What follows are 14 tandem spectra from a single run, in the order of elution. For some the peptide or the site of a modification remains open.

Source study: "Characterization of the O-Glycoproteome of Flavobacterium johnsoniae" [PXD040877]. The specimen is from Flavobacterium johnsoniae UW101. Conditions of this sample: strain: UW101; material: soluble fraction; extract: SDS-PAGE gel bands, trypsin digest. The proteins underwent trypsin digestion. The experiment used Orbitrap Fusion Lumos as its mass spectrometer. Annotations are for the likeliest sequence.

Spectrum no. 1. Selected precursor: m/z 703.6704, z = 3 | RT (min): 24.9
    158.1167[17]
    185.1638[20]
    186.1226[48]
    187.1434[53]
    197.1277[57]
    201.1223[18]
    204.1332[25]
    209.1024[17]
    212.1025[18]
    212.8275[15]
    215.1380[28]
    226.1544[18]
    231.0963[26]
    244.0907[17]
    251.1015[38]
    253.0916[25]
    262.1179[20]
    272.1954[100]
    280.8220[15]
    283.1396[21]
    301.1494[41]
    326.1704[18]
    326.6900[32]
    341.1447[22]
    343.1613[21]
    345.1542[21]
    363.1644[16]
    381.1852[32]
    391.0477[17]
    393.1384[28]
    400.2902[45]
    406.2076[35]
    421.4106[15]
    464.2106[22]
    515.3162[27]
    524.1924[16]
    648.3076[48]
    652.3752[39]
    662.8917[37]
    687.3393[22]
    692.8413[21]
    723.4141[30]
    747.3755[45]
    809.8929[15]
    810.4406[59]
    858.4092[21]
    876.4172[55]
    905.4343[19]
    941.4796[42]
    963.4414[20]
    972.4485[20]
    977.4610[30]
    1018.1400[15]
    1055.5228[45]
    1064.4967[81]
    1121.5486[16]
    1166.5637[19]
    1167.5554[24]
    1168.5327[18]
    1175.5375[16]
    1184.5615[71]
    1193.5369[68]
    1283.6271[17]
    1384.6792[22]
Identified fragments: y1-NH3 158.12, b2 186.12, y2 272.20, b3-H2O 283.14, b3 301.15, y5^2 326.69, VEN internal 343.16, b6^2 363.16, HDK internal 381.19, DYN internal 393.14, y3 400.29, b4 464.21, y4 515.32, y5 652.38, y12^2 692.84, y6 723.41, y7 810.44, y8 941.48, y9 1055.52, y10-H2O 1166.56, y10 1184.56, y11 1283.63, y12 1384.68
Rank 1: GKDYNFTVENMSAHDKPK(+28.03)
P(correct): 85%
Other possibilities: none found
Theoretical neutral mass: 2107.9997 Da | Precursor error: -4.9 ppm | Matched intensity: 42% | Organism: Flavobacterium johnsoniae | Observed mass: 2107.989 Da | Residues the ladder does not order: G1-K2, N5-F6, P17-K18

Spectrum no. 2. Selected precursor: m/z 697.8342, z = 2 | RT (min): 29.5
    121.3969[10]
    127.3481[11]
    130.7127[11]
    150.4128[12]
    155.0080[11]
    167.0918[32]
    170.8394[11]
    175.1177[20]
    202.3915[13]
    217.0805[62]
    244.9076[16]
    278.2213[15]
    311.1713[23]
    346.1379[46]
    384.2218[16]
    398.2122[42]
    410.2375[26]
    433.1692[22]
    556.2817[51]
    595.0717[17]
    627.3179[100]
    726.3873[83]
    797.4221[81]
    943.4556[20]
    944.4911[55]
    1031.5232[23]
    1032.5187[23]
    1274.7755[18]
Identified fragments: b2 217.08, b3-H2O 346.14, y3 398.21, b4-H2O 433.17, y5 556.28, y6 627.32, y7 726.39, y8 797.42, y9 944.49, y10 1031.52, y10 isotope 1032.52
Rank 1: DTFSFAVAGTH(+57.02)GK
P(correct): 70%
Other possibilities: none found
Observed mass: 1393.654 Da

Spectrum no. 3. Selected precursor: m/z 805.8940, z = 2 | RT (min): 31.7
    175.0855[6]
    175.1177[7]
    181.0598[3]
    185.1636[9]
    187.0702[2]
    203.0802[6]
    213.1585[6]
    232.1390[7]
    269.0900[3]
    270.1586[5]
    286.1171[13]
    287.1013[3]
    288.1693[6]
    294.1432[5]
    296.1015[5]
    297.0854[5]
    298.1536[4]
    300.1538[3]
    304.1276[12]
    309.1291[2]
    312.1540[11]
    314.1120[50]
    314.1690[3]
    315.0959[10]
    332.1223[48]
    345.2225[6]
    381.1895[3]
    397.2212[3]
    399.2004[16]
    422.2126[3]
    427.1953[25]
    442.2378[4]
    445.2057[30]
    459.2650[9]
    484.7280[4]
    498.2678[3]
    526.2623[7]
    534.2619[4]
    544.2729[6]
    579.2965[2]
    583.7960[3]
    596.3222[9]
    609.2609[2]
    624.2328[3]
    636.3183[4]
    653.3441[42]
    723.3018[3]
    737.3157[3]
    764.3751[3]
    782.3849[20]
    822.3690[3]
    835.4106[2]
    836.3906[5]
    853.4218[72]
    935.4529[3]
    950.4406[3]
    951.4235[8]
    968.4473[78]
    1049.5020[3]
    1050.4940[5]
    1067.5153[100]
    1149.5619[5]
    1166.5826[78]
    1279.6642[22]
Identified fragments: y1 175.12, IV-CO internal 185.16, DA internal 187.07, IV internal 213.16, y2 232.14, a2 304.13, GHN internal 309.13, b2-H2O 314.11, VVD internal 314.17, b2 332.12, y3 345.22, GHNL internal 422.21, b3-H2O 427.20, y4-NH3 442.24, b3 445.21, y4 459.27, y9^2 484.73, b4-H2O 526.26, y10^2 534.26, b4 544.27, y5-NH3 579.30, y11^2 583.80, y5 596.32, y6-NH3 636.32, y6 653.34, y7-H2O 764.38, y7 782.38, y8-H2O 835.41, y8-NH3 836.39, y8 853.42, y9-H2O 950.44, y9-NH3 951.42, y9 968.45, y10-H2O 1049.50, y10-NH3 1050.49, y10 1067.52, y11-NH3 1149.56, y11 1166.58, y12 1279.66
Rank 1: EW(+15.99)IVVDAEGHNLGR
P(correct): 75%
Other possibilities: none found
Observed mass: 1609.773 Da

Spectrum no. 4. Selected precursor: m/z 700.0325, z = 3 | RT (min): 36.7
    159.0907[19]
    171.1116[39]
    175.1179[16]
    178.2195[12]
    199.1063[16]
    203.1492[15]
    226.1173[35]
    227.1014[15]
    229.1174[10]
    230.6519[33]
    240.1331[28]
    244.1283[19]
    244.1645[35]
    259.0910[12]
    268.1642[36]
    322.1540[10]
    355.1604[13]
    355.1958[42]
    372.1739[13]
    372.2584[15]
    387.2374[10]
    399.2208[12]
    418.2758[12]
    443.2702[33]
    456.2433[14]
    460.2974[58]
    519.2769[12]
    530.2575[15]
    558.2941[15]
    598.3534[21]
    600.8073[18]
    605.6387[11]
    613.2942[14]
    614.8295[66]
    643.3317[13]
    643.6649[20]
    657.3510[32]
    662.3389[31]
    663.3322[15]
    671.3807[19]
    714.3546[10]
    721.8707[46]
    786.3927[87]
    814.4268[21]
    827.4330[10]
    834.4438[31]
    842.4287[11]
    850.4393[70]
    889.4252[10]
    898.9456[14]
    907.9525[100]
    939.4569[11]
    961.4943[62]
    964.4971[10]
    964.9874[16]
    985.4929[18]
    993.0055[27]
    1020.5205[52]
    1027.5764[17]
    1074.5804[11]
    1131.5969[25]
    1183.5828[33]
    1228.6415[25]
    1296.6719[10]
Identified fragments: imm. W 159.09, b2 171.11, y1 175.12, ID internal 229.12, y3^2 230.65, DK internal 244.13, EE internal 259.09, EEL internal 372.17, b4 399.22, y3-NH3 443.27, y3 460.30, y7^2 519.28, y4-NH3 558.29, y8^2 600.81, y13^3 605.64, y14^3 643.33, y14^3 isotope 643.66, y9^2 657.35, y15^3 662.34, y5-NH3 671.38, y10^2 721.87, y11^2 786.39, y6-NH3 834.44, y12^2 850.44, y13-H2O^2 898.95, y13^2 907.95, y14^2 964.50, y15^2 993.01, y7-NH3 1020.52, y8-NH3 1183.58, y9-NH3 1296.67
Rank 1: LGIDKEELYWYLDTR(+28.03)R
P(correct): 80%
Other possibilities: LGIDKEELYWYLDTRR(+28.03) - 10%
Organism: Flavobacterium johnsoniae | Observed mass: 2097.076 Da

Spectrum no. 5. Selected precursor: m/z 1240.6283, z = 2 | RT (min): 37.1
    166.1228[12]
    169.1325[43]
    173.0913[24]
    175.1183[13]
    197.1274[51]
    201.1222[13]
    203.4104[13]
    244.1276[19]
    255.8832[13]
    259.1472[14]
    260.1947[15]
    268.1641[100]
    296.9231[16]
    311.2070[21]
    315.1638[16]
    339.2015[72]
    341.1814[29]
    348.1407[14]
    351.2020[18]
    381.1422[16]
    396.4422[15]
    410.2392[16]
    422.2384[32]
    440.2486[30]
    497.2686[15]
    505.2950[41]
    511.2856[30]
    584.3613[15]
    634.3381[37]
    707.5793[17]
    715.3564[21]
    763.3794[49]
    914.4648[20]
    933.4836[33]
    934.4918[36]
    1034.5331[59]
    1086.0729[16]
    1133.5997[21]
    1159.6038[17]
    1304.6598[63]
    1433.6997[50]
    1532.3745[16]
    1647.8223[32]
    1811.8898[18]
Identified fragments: PV-CO internal 169.13, b2 173.09, PV internal 197.13, VT internal 201.12, b3 244.13, APV internal 268.16, NVT internal 315.16, AAPV internal 339.20, b4 341.18, b5-H2O 422.24, b5 440.25, y5 505.30, b6 511.29, y6 634.34, y7 763.38, y10 1034.53, y11 1133.60, y13 1304.66, y14 1433.70, y16 1647.82
Rank 1: TAAPVAASYTIEGNVTGLEEGTTVK isolated at M+1
P(correct): 99%
Other possibilities: none found
Theoretical neutral mass: 2478.2490 Da | Matched intensity: 66% | Organism: Flavobacterium johnsoniae | Observed mass: 2479.242 Da (M+1 peak) | Residues the ladder does not order: T1-A2, A7-Y9, T10-I11, G13-N14, T16-L18, G21-K25

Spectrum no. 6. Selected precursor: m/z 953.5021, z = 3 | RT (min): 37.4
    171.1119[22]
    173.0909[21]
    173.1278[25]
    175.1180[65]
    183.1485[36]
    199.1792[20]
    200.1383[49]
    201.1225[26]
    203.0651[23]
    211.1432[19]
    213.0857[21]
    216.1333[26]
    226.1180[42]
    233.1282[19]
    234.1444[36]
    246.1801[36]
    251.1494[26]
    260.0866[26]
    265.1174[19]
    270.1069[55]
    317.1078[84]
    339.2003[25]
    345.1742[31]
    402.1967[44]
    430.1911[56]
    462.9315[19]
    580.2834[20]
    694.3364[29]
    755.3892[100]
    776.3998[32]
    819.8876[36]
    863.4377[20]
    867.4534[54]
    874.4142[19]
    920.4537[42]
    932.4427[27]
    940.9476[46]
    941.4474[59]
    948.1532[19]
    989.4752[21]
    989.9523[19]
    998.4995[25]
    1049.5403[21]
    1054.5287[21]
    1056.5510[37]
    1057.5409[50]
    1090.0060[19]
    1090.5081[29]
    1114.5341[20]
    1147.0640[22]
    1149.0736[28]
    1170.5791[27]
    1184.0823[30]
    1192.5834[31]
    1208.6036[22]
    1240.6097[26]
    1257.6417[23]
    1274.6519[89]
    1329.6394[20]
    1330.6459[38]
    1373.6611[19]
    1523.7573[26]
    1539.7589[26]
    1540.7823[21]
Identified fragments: b2 203.07, y2 246.18, b3 317.11, a4 402.20, b4 430.19, y6 694.34, y9 1049.54, b10 1057.54, y11 1274.65
Rank 1: SN(+0.98)NILLSDKATINAKPQLEIFADDVK
P(correct): 80%
Other possibilities: none found
Observed mass: 2857.484 Da

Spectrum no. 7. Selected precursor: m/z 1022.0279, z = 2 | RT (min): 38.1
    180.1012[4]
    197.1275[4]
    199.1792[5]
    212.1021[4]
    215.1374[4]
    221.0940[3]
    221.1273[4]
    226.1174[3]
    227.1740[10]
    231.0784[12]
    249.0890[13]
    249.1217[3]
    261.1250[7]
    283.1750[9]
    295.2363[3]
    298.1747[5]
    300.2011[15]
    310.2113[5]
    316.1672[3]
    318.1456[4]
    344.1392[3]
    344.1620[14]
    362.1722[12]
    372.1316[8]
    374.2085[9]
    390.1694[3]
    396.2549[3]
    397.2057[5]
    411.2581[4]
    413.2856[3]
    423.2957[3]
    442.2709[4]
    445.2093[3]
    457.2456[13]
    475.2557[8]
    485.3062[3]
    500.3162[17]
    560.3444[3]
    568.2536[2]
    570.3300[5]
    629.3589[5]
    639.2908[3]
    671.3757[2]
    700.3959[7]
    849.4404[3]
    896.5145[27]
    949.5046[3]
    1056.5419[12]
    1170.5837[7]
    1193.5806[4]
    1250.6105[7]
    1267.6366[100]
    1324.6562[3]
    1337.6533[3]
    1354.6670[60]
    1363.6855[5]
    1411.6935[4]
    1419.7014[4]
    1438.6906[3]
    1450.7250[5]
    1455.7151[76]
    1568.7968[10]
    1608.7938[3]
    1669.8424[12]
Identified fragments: PV internal 197.13, a2 199.18, PN internal 212.10, TL internal 215.14, M(+15.99)T-CO internal 221.09, b2 227.17, M(+15.99)T-H2O internal 231.08, M(+15.99)T internal 249.09, LM(+15.99) internal 261.13, y2-NH3 283.18, SLP internal 298.17, y2 300.20, b3-CH4SO 310.21, LM(+15.99)T-H2O internal 344.16, LM(+15.99)T internal 362.17, PNC(+57.02) internal 372.13, b3 374.21, y3-NH3 396.25, PVAE internal 397.21, b4-CH4SO 411.26, y3 413.29, b4-H2O 457.25, b4 475.26, y4 500.32, PNC(+57.02)PV internal 568.25, b5-H2O 570.33, y5 629.36, PNC(+57.02)PVA internal 639.29, b6-H2O 671.38, y6 700.40, y8 896.51, y9 1056.54, y10 1170.58, y11-NH3 1250.61, y11 1267.64, y12-NH3 1337.65, y12 1354.67, y13-NH3 1438.69, y13 1455.72, y14 1568.80, y15 1669.84
Rank 1: ILM(+15.99)TLTSPNC(+57.02)PVAESLPR(+28.03)
P(correct): 90%
Other possibilities: none found
Theoretical neutral mass: 2042.0540 Da | Precursor error: -6.3 ppm | Matched intensity: 87% | Organism: Flavobacterium johnsoniae | Observed mass: 2042.041 Da | Residues the ladder does not order: P11-V12, P17-R18

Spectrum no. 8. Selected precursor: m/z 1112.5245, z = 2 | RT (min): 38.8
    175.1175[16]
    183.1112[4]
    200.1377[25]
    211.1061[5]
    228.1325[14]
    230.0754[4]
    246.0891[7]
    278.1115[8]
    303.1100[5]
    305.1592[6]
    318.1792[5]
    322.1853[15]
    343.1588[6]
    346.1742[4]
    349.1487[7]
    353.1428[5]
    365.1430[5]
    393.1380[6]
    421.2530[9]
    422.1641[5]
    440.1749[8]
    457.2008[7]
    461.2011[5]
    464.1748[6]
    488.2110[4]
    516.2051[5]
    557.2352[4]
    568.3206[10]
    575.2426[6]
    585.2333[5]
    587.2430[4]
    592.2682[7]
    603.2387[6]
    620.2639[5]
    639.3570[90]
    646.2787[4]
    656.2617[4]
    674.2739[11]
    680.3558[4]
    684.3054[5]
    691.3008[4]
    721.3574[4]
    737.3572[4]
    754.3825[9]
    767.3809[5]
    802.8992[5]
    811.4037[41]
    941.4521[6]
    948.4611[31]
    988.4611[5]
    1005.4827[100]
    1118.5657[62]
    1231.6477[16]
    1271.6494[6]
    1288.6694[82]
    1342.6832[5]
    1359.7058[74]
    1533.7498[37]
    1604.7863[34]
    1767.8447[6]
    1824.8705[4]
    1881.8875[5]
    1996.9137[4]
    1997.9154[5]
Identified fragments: none
Rank 1: unassigned
Observed mass: 2223.034 Da

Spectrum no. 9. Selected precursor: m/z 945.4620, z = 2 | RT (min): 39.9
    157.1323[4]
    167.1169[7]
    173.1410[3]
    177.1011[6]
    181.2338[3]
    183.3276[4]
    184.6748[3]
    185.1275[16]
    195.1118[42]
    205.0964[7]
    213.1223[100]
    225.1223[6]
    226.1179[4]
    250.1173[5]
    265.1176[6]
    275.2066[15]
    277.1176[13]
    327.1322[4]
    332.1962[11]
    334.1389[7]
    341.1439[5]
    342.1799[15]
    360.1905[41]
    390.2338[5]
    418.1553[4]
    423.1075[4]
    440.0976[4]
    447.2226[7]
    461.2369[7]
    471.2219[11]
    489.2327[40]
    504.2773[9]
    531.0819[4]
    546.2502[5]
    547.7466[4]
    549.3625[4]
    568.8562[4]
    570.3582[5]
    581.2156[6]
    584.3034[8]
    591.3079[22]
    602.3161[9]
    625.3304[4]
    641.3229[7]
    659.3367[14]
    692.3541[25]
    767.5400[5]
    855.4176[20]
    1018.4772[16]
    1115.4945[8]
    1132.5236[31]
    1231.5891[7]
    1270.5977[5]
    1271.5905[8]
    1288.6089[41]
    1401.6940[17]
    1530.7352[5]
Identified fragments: GF-CO internal 177.10, a2 185.13, b2-H2O 195.11, GF internal 205.10, b2 213.12, YT internal 265.12, y2 275.21, FE internal 277.12, YY internal 327.13, a3 332.20, GFE internal 334.14, b3-H2O 342.18, b3 360.19, y3 390.23, TSND internal 418.16, GFEL internal 447.22, a4 461.24, b4-H2O 471.22, b4 489.23, y4 504.28, b5-H2O 584.30, y5 591.31, b5 602.32, b6-H2O 641.32, b6 659.34, y6 692.35, y7 855.42, y8 1018.48, y9-NH3 1115.49, y9 1132.52, y10 1231.59, y11-H2O 1270.60, y11-NH3 1271.59, y11 1288.61, y12 1401.69, y13 1530.74
Rank 1: (+42.01)-IGFELGVNYYTSNDKK
P(correct): 85%
Other possibilities: none found
Theoretical neutral mass: 1888.9207 Da | Precursor error: -5.9 ppm | Matched intensity: 87% | Organism: Flavobacterium johnsoniae | Observed mass: 1888.909 Da | Residues the ladder does not order: I1-G2

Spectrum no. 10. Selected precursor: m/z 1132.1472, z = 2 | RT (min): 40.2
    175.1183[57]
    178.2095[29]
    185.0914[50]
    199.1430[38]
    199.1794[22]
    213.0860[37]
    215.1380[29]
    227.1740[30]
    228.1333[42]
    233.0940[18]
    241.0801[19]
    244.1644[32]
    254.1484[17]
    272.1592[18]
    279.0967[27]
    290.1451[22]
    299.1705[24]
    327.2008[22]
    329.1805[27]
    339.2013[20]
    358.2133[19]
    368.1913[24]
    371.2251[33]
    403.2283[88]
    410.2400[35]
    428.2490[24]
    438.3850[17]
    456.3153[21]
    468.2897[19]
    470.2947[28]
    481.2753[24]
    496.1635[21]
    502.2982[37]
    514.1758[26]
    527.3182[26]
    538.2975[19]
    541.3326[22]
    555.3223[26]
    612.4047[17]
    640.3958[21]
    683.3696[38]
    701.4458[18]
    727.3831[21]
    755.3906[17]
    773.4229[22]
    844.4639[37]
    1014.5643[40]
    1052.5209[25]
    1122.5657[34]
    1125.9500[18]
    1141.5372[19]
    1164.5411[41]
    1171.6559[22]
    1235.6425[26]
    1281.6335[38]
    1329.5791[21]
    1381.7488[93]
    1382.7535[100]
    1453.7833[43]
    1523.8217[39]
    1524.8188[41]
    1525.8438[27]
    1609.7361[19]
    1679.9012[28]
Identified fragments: b2 199.14, GLG internal 228.13, ITG-H2O internal 254.15, ITG internal 272.16, AAF internal 290.15, GVAA internal 299.17, GLGV internal 327.20, TGLG internal 329.18, VAAP internal 339.20, PNGV internal 368.19, VITG internal 371.23, IAAF internal 403.23, y4 468.29, b5 470.29, y5-NH3 538.30, y5 555.32, a7 612.40, b7 640.40, y7 773.42, y8 844.46, y10 1014.56, y14 1381.75, y14 isotope 1382.75, y16 1523.82, y16 isotope 1524.82, y18 1679.90
Rank 1: VVITGLGVAAPNGVGIAAFSHALK isolated at M+1
P(correct): 90%
Other possibilities: none found
Theoretical neutral mass: 2261.2896 Da | Matched intensity: 46% | Organism: Flavobacterium johnsoniae | Observed mass: 2262.280 Da (M+1 peak) | Residues the ladder does not order: I3-G5, P11-V14, G15-I16, A18-F19, H21-K24

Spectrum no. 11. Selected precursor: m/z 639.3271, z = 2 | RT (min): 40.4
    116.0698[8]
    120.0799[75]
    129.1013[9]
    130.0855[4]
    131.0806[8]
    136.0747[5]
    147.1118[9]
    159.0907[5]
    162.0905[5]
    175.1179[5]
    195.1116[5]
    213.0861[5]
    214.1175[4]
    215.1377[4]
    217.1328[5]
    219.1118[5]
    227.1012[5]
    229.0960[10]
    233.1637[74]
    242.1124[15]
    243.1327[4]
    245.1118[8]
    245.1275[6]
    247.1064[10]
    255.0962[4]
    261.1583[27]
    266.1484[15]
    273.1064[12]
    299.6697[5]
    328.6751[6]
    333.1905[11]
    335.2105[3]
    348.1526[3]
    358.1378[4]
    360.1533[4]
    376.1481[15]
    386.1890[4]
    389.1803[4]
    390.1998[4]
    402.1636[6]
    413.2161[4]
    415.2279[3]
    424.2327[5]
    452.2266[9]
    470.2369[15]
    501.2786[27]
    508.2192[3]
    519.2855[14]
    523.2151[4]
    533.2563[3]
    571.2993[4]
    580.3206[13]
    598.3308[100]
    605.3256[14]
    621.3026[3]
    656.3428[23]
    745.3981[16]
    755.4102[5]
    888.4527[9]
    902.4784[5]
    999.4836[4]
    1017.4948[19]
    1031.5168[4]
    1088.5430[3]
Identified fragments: imm. F 120.08, y1-H2O 129.10, y1-NH3 130.09, y1 147.11, imm. W 159.09, PP internal 195.11, LE-CO internal 215.14, FP-CO internal 217.13, a2 233.16, LE internal 243.13, EE(+14.02)-CO internal 245.11, FP internal 245.13, EE(+14.02)-H2O internal 255.10, b2 261.16, PPA internal 266.15, EE(+14.02) internal 273.11, y5^2 299.67, y2 333.19, LEE(+14.02) internal 386.19, b3 390.20, FPPA internal 413.22, PPAW internal 452.23, y4 501.28, b4 533.26, y5 598.33, y6 745.40, y7 888.45, y8-H2O 999.48, y8 1017.49
Rank 1: FLEE(+14.02)FPPAWK
P(correct): 90%
Other possibilities: none found
Theoretical neutral mass: 1276.6492 Da | Precursor error: -7.5 ppm | Matched intensity: 66% | Organism: Flavobacterium johnsoniae | Observed mass: 1276.640 Da | Residues the ladder does not order: F1-L2, P7-A8

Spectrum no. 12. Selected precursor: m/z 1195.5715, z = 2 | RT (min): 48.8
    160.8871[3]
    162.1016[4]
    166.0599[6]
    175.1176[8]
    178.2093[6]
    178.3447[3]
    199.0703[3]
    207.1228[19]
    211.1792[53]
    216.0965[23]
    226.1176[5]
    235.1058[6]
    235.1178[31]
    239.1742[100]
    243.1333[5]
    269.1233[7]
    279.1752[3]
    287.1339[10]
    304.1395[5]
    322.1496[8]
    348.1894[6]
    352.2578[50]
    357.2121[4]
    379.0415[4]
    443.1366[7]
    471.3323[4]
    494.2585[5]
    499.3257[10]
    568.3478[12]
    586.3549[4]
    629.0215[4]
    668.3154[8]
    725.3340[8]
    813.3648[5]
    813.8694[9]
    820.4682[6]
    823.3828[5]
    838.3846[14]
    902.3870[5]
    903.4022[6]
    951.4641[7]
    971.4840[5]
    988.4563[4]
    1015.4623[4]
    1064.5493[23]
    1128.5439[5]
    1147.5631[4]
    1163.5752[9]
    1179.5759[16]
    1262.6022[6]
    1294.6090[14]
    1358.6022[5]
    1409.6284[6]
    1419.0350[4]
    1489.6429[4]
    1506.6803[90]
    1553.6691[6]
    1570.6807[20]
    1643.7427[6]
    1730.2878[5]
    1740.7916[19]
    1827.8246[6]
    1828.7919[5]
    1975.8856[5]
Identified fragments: y1 175.12, PH-CO internal 207.12, a2 211.18, GGT internal 216.10, FS internal 235.11, PH internal 235.12, b2 239.17, SPH-H2O internal 304.14, SPH internal 322.15, IFS internal 348.19, b3 352.26, PDDD internal 443.14, a4 471.33, b4 499.33, b5-H2O 568.35, b5 586.35, y6 668.32, b7 820.47, y8-CH4SO 838.38, y8 902.39, y9-CH4SO 951.46, y9 1015.46, y10-CH4SO 1064.55, y10 1128.54, b10 1147.56, precursor-CH4SO^2 1163.58, y11-CH4SO 1179.58, b11 1262.60, y12-CH4SO 1294.61, y12 1358.60, y13-CH4SO 1409.63, y14-CH4SO 1506.68, y14 1570.68, y15-CH4SO 1643.74, y16-CH4SO 1740.79, y17-CH4SO 1827.82
Rank 1: (+26.02)-VLIFSPHPDDDIISM(+15.99)GGTFMR
P(correct): 80%
Other possibilities: none found
Observed mass: 2389.128 Da

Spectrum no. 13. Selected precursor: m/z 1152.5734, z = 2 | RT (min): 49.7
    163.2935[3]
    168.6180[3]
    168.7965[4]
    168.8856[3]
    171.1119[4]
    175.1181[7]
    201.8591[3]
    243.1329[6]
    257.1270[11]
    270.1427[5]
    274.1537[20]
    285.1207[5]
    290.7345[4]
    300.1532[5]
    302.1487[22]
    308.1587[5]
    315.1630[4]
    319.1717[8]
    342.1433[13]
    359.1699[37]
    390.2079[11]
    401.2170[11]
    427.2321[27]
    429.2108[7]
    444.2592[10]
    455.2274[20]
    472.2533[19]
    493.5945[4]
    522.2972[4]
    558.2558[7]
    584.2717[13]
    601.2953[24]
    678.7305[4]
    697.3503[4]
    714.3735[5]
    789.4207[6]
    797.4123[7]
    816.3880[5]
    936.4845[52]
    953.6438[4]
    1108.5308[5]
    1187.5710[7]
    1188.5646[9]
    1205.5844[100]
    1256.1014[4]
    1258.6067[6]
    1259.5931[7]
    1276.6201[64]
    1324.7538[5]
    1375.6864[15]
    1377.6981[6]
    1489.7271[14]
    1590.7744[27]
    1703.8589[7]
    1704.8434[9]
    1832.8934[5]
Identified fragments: GI internal 171.11, y1 175.12, IE internal 243.13, a2 274.15, b2-NH3 285.12, GIE internal 300.15, b2 302.15, TNV internal 315.16, y3 319.17, b3-NH3 342.14, b3 359.17, y4 390.21, a4 444.26, b4-NH3 455.23, b4 472.25, b5-NH3 584.27, b5 601.30, b6-NH3 697.35, b6 714.37, y8 789.42, b7-H2O 797.41, y9 936.48, y11 1108.53, y12-H2O 1187.57, y12-NH3 1188.56, y12 1205.58, y13-H2O 1258.61, y13-NH3 1259.59, y13 1276.62, y14 1375.69, y15 1489.73, y16 1590.77, y17 1703.86, y18 1832.89
Rank 1: (+26.02)-QFGIEITNVAPGDFATNIASGR
P(correct): 85%
Other possibilities: none found
Theoretical neutral mass: 2303.1546 Da | Precursor error: -9.7 ppm | Matched intensity: 80% | Organism: Flavobacterium johnsoniae | Observed mass: 2303.132 Da | Residues the ladder does not order: Q1-F2, G12-D13, A15-I18, S20-G21

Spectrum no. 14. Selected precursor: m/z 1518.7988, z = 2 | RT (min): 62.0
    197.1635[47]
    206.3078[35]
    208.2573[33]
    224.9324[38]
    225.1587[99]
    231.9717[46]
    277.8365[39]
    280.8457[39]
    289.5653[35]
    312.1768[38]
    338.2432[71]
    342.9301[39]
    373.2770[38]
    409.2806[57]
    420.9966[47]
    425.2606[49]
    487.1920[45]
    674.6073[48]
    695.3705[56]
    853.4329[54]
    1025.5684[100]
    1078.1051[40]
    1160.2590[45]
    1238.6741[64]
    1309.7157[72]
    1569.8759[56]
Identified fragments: a2 197.16, b2 225.16, y2 312.18, b3 338.24, b4 409.28, y3 425.26, b8 695.37, b10 853.43, y9 1025.57, y11 1238.67, y12 1309.72, y14 1569.88
Rank 1: (+26.02)-VVIAGGGDSALDWSIFLANVASEVTLIHR
P(correct): 40%
Other possibilities: none found
Observed mass: 3035.583 Da